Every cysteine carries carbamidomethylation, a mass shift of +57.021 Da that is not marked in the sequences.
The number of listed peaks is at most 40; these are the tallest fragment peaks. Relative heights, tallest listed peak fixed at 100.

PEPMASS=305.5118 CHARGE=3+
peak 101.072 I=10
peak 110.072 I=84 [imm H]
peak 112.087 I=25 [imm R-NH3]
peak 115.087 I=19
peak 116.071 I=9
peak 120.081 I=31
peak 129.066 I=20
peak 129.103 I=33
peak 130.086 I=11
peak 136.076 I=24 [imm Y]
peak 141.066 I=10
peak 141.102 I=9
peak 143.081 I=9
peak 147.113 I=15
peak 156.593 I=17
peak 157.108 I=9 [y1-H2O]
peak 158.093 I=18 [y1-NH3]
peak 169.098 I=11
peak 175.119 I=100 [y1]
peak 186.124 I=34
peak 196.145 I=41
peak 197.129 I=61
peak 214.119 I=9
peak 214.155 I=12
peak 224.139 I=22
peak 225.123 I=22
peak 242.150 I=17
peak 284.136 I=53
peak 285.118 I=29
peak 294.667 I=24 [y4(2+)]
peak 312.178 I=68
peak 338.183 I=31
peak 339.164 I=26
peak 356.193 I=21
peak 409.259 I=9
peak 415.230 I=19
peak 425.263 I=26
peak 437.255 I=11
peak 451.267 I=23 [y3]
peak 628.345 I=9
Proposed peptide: KPTHYIR [medium, 70%]

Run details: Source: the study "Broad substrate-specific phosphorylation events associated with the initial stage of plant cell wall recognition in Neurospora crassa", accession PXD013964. Sample source (organism): Neurospora crassa. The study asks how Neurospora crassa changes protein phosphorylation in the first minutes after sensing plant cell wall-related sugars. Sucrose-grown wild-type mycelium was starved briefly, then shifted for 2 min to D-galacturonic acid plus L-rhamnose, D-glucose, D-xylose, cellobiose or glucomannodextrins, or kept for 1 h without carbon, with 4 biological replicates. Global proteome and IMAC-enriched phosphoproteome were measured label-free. Sample details: strain: FGSC 2489; genotype: wild type; medium: Vogel's salts, pre-grown on 2% sucrose; treatment: D-galacturonic acid + L-rhamnose; dose: 1 mM each; time: 2 minute. Cleaved with trypsin. Acquired on Q Exactive.